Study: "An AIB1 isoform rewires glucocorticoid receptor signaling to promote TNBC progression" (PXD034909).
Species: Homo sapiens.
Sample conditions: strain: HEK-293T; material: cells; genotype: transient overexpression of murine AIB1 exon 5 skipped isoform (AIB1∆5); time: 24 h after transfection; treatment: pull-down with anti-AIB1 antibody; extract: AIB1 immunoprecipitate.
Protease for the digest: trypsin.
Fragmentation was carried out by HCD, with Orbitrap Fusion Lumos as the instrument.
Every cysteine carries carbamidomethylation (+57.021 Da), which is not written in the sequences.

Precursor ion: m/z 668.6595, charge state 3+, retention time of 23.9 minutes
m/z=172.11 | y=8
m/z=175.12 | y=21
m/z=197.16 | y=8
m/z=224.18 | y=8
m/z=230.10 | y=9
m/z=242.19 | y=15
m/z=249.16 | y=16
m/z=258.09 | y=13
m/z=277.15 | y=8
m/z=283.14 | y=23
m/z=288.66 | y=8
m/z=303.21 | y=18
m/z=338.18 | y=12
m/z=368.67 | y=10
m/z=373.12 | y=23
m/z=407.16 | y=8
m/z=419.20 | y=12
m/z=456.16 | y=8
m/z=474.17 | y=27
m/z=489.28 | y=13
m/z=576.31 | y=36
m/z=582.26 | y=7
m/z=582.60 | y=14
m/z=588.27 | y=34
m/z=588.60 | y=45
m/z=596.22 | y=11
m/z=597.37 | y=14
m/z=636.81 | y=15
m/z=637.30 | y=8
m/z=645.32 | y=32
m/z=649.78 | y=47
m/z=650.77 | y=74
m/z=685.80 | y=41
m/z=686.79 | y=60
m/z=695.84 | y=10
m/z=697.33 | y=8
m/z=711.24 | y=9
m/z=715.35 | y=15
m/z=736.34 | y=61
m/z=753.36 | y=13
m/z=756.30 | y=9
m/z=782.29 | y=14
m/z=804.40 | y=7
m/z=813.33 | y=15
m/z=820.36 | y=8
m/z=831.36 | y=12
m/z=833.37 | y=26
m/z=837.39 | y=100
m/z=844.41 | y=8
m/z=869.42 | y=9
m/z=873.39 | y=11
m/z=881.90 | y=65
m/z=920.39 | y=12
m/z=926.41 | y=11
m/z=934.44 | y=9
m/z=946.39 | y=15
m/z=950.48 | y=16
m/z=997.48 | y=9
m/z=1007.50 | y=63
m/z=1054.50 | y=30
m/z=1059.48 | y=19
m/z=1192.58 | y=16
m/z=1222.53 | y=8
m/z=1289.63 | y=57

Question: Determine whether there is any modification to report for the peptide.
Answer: No, none to report.

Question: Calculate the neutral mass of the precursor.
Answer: 2002.957 Da. Working: subtract the proton mass 1.00728 from the m/z, then multiply by 3.

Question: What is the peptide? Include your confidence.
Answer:
1. KLPCDTPGQGLTCSGEKR - 0.99

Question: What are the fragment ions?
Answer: y1 (175.12), b2-H2O (224.18), int. PC-CO (230.10), b2 (242.19), int. PC (258.09), int. PGQ (283.14), y5++ (288.66), y2 (303.21), y6++ (368.67), int. PCD (373.12), y7++ (419.20), int. PCDT (474.17), y4 (489.28), y5 (576.31), y16+++ (588.27), y16+++ isotope (588.60), y12-NH3++ (636.81), y12++ (645.32), y13++ (695.84), b6-H2O (697.33), b6 (715.35), y6 (736.34), y14++ (753.36), y7-NH3 (820.36), y15++ (833.37), y7 (837.39), b8 (869.42), y16-NH3++ (873.39), y16++ (881.90), y8 (950.48), b9 (997.48), y9 (1007.50), b10 (1054.50), y11 (1192.58), y12 (1289.63)